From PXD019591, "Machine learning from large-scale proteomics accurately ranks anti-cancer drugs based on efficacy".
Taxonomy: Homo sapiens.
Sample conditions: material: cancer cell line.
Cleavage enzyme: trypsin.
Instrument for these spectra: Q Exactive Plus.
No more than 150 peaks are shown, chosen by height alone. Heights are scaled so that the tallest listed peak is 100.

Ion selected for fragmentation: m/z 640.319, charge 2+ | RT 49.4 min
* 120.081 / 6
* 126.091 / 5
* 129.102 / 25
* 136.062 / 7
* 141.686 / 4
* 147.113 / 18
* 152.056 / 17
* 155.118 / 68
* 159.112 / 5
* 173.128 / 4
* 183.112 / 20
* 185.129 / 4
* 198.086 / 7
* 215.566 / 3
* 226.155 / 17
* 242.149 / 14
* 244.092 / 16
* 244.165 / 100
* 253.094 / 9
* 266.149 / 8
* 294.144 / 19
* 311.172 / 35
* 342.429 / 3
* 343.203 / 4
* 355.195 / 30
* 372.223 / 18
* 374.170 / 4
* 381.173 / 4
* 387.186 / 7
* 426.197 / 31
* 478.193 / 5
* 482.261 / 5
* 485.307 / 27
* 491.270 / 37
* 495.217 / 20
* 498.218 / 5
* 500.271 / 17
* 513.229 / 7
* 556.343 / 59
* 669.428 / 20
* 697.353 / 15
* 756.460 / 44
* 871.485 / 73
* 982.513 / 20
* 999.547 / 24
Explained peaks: 147.113 -> y1, 244.165 -> y2, 372.223 -> y3, 485.307 -> y4, 556.343 -> y5, 669.428 -> y6, 756.460 -> y7, 871.485 -> y8, 999.547 -> y9, 500.271 -> y9²⁺, 129.102 -> y1-H2O, 226.155 -> y2-H2O, 355.195 -> y3-NH3, 982.513 -> y9-NH3, 491.270 -> y9-H2O²⁺, 183.112 -> b2-H3PO4, 311.172 -> b3-H3PO4, 426.197 -> b4-H3PO4, 513.229 -> b5-H3PO4, 697.353 -> b7-H3PO4, 253.094 -> a2, 185.129 -> internal-LA, 242.149 -> internal-IQ, 244.092 -> internal-QD, 387.186 -> internal-DSLA
Peptide: S[+79.9663]IQDSLALQPK (very high, 99%)
PTMs: phosphorylation on S1
Monoisotopic mass: 1278.6221 Da
Explained intensity: 77%
Protein's organism: Homo sapiens
Measured neutral mass: 1278.623 Da
Specificity: one end was not made by the enzyme